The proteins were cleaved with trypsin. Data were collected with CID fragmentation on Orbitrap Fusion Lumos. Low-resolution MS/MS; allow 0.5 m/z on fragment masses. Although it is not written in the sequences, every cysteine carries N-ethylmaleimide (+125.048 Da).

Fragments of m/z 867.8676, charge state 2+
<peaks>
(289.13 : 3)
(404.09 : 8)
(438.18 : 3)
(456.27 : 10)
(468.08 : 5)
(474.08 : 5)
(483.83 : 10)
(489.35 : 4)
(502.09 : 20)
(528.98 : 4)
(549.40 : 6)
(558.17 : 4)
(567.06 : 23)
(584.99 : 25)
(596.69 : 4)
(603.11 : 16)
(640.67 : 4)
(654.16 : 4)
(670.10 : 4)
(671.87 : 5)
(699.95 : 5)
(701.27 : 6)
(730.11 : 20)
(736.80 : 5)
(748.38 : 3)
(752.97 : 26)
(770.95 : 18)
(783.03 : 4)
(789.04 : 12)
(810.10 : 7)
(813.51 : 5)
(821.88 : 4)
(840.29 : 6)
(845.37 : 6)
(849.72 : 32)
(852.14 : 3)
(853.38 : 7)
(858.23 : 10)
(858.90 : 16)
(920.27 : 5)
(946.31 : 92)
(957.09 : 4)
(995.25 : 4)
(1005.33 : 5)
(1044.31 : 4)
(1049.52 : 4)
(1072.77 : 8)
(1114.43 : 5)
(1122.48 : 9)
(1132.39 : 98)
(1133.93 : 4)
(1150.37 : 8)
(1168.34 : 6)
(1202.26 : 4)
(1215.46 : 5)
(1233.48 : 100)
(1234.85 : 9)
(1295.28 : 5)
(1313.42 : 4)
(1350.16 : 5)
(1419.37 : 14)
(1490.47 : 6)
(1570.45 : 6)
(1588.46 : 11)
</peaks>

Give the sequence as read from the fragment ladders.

The precursor is at m/z 867.8676, its charge is 2+, and its neutral mass is 1733.721 Da.

The y-ion series, read from the C-terminus, with a start of 19.018 (water plus a proton):
y? 289.13: +270.11 = a gap that could be N + R
y? 404.09: +114.96 = D
y? 567.06: +162.97 = Y
y? 730.11: +163.05 = Y
y? 946.31: +216.20 = a gap that could be D + T, or E + S
y? 1132.39: +186.08 = W
y? 1233.48: +101.09 = T
y? 1419.37: +185.89 = W
y? 1490.47: +71.10 = A
What is left from the last y ion to MH+: 244.26 = a gap that could be D + E, or F + P, or L/I + M, or M(+15.99) + P

From a start of one proton (1.007), the b ions read from the N-terminal end:
b? 502.09: +501.08 = a stretch that the mass alone does not identify
b? 603.11: +101.02 = T
b? 789.04: +185.93 = W
b? 1005.33: +216.29 = a gap that could be D + T, or E + S
b? 1168.34: +163.01 = Y
b? 1588.46: +420.12 = a stretch that the mass alone does not identify
End of the b ladder to MH+ - H2O: 128.26 = K/Q

b 1588.46 plus y 289.13 differs from the neutral mass plus two protons by 141.85 = a mass that would fit A + A

Sequence with mass gaps: [244.26]AWTW[216.29]YYD[141.85](K/Q).

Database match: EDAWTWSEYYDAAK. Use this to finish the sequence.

244.26 Da is ED, whose residues add up to 244.070.
216.29 Da is SE, whose residues add up to 216.075.
141.85 Da is AA, whose residues add up to 142.074.
The whole peptide comes to 1733.721 Da, against 1733.721 measured.

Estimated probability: 99%
Peak annotations: 289.13 (y3 +AAK); 404.09 (y4 +D); 567.06 (y5 +Y); 730.11 (y6 +Y); 946.31 (y8 +SE); 1132.39 (y9 +W); 1233.48 (y10 +T); 1419.37 (y11 +W); 1490.47 (y12 +A); 502.09 (b4); 603.11 (b5 +T); 789.04 (b6 +W); 1005.33 (b8 +SE); 1168.34 (b9 +Y); 1588.46 (b13); 1114.43 (y9-H2O); 1215.46 (y10-H2O); 483.83 (b4-H2O); 584.99 (b5-H2O); 770.95 (b6-H2O); 858.23 (b7-H2O); 1150.37 (b9-H2O); 1313.42 (b10-H2O); 1570.45 (b13-H2O); 474.08 (a4); 858.90 (parent-H2O++)